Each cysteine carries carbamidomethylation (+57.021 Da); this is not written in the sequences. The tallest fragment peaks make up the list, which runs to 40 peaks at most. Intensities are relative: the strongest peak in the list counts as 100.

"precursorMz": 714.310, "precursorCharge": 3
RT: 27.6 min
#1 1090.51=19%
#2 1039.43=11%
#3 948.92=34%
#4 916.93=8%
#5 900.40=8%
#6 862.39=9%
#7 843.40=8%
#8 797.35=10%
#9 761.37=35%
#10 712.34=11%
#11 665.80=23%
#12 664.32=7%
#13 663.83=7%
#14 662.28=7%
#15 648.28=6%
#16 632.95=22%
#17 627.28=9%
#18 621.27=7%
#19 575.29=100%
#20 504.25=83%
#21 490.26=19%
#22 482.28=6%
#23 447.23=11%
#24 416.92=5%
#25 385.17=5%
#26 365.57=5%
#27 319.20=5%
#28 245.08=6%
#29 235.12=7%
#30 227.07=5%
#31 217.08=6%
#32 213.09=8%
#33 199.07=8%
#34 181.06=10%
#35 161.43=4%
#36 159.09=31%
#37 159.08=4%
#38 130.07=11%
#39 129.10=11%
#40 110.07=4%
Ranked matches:
#1 EDPDNM(ox)PHVGGNTWAGGTGGR (90%)
Modified residues: oxidation on M6 | Molecular formula: C87H129N29O33S | Calculated mass: 2139.9028 Da | Bonds covered: 8 of 20 | Protein match: von Willebrand factor A domain-containing protein 8 (VWA8, A3KMH1) | Protein positions: 1556-1576 | Organism: Homo sapiens | Precursor neutral mass: 2139.908 Da | Residues the ladder does not order: E1-D2, D4-M6, P7-V9, G10-T13, G17-R21
Annotated peaks: y5 = 447.23; y6 = 504.25; y7 = 575.29; y8 = 761.37; y12 = 1090.51; y15 2+ = 712.34; y18 2+ = 900.40; y19 2+ = 948.92; y19 3+ = 632.95; b2 = 245.08; y19-CH4SO 2+ = 916.93; b2-H2O = 227.07; a2 = 217.08; internal DP = 213.09; internal PH = 235.12; immonium H = 110.07; immonium W = 159.09

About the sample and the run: In terms of species, the sample is from Homo sapiens. Digestion enzyme: trypsin. Ions fragmented via HCD.